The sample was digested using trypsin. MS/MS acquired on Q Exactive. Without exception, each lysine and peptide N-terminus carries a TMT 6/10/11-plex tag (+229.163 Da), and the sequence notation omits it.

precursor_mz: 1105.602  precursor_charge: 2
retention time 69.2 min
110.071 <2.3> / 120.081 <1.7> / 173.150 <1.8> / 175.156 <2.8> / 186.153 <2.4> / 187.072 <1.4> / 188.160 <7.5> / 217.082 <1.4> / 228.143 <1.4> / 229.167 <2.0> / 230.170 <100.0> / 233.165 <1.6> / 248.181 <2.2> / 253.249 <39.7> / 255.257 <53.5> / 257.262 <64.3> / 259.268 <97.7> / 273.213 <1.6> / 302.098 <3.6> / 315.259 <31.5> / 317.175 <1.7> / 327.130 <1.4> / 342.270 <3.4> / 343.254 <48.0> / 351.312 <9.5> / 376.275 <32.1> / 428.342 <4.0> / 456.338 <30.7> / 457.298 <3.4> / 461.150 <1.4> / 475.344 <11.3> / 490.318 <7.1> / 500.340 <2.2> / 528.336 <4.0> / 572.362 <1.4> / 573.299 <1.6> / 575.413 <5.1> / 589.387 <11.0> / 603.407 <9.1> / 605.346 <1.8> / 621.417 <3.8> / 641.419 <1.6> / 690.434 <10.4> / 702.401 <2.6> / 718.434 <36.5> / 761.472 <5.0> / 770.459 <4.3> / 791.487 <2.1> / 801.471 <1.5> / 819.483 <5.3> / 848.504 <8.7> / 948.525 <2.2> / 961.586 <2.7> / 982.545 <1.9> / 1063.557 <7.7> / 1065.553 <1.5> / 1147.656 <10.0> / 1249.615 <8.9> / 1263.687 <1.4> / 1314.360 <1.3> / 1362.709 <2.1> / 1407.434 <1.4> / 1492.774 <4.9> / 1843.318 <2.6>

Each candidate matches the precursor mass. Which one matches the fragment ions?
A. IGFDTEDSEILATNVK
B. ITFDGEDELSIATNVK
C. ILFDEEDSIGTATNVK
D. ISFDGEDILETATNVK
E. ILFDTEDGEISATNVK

E, that is, ILFDTEDGEISATNVK.

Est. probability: 99%
Annotated peaks:
120.08  F immonium
230.17  intact tag
302.10  int EDG
315.26  a1
343.25  b1
376.28  y1
428.34  a2
456.34  b2
461.15  int DTED
475.34  y2
572.36  y3-17
575.41  a3
589.39  y3
603.41  b3
690.43  y4
718.43  b4
761.47  y5
791.49  a5
801.47  b5-18
819.48  b5
848.50  y6
948.53  b6
961.59  y7
1063.56  b7
1147.66  y9
1249.62  b9
1362.71  b10
1492.77  y12